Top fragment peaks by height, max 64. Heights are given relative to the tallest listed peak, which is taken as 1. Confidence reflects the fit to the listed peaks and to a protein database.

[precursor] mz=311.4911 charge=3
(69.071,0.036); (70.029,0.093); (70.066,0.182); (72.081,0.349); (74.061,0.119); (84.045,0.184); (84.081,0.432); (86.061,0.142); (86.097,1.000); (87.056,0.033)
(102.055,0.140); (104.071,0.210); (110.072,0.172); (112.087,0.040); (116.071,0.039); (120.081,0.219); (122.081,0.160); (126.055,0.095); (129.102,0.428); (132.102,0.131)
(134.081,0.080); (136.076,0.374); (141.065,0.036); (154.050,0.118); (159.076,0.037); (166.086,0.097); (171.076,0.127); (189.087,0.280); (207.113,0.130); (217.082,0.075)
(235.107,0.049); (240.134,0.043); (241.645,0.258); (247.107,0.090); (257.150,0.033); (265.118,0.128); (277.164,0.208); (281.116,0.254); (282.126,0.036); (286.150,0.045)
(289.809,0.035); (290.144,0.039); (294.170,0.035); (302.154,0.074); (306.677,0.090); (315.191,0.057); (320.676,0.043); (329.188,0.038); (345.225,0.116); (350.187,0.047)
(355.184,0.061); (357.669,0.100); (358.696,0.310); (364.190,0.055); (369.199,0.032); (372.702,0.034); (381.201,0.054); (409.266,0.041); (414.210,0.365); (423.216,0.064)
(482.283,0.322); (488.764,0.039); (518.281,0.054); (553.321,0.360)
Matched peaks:
y1 +L: 132.102
y3 +RG: 345.225
y4 +H: 482.283
y4^2: 241.645
y5 +A: 553.321
y5^2: 277.164
y6^2 +Y: 358.696
y7^2 +E: 423.216
b2 +SE: 217.082
y7-H2O^2: 414.210
a2: 189.087
int YA-CO: 207.113
int YA: 235.107
immonium E-H2O: 84.045
immonium L/I: 86.097
immonium E: 102.055
immonium H: 110.072
immonium R-NH3: 112.087
immonium Y: 136.076
Proposed peptides:
1. SEYAHRGL: secure
Molecular formula: C40H61N13O13 | Monoisotopic mass: 931.4512 Da | Intensity explained: 50% | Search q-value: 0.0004 | Taxon: Homo sapiens

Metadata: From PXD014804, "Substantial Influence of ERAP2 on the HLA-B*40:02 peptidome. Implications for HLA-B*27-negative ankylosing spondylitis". The sample analysed here came from Homo sapiens. Recorded for this sample: strain: HMy2.C1R transfected with HLA-B*40:02; material: B lymphoblastoid cells; extract: HLA class I-bound peptides (W6/32 immunoaffinity, acid elution). Enzyme field: none; sample not digested. Measured on Q Exactive (HCD).